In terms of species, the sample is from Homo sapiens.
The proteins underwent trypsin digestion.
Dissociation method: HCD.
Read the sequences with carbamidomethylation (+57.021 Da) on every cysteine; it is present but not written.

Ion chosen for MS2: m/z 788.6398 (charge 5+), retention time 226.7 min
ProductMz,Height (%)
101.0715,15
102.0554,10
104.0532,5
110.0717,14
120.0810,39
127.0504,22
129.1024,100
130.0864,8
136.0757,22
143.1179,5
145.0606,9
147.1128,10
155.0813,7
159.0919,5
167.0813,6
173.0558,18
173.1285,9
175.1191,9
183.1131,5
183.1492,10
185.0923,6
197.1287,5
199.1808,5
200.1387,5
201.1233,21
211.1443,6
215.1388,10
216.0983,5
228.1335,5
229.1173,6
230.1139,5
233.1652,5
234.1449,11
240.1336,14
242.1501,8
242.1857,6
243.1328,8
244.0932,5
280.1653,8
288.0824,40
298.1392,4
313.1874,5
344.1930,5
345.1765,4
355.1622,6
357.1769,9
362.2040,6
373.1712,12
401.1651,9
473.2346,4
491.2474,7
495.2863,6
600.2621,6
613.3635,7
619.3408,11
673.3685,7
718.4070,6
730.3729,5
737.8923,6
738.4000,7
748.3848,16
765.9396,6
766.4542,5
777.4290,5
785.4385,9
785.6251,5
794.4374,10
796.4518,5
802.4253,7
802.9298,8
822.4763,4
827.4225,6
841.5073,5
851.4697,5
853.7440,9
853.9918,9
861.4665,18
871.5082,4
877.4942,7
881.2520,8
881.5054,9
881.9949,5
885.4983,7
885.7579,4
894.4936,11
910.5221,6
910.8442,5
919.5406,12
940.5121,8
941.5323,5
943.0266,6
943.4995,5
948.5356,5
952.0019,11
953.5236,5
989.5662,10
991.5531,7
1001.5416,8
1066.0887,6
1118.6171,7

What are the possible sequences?
GDDLQAIKKELTQIKQKVDSLLENLEKIEKEQSK
Posterior probability: 0.99

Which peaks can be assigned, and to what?
ion	m/z
y1	147.1128
y2	234.1449
y3	362.2040
y4	491.2474
y5	619.3408
y6	748.3848
y7	861.4665
y8	989.5662
y8 2+	495.2863
y9	1118.6171
y11 2+	673.3685
y12 2+	737.8923
y13 2+	794.4374
y15 2+	894.4936
y16 2+	952.0019
y17 2+	1001.5416
b2	173.0558
b3	288.0824
b4	401.1651
b6	600.2621
b14 2+	777.4290
b22 3+	822.4763
y1-H2O	129.1024
y1-NH3	130.0864
y3-H2O	344.1930
y3-NH3	345.1765
y4-H2O	473.2346
y6-H2O	730.3729
y16-NH3 2+	943.4995
a2	145.0606
a4	373.1712
internal-LQA	313.1874
internal-DLQ	357.1769
immonium Q	101.0715
immonium E	102.0554
y12 2+ isotope	738.4000